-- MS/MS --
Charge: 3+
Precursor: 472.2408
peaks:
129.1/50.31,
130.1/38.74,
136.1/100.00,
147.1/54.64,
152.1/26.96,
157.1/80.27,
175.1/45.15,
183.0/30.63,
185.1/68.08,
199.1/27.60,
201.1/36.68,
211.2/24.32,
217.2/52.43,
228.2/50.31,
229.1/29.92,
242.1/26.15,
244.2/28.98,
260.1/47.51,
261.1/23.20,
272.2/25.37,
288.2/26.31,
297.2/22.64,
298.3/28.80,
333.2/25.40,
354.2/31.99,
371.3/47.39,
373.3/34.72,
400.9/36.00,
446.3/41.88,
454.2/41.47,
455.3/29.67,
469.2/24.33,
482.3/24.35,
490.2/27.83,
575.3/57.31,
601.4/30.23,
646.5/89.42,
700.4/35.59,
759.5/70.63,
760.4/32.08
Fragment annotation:
* 147.1 = y1
* 260.1 = y2
* 373.3 = y3
* 601.4 = y5
* 228.2 = b2
* 211.2 = b2-NH3
* 297.2 = b3-H2O
* 298.3 = b3-NH3
* 354.2 = b4-H2O
* 482.3 = b5-H2O
* 129.1 = a1 or y1-H2O
First choice: RASGQS[Phospho]FEVILK
Reliability: leaning
Runners-up: RAS[Phospho]GQSFEVILK - doubtful
These differ only in where the modification sits.

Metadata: The biological material was derived from Mus musculus. Data acquired on Orbitrap Fusion Lumos. The fragment scans are low resolution (about ±0.5 m/z).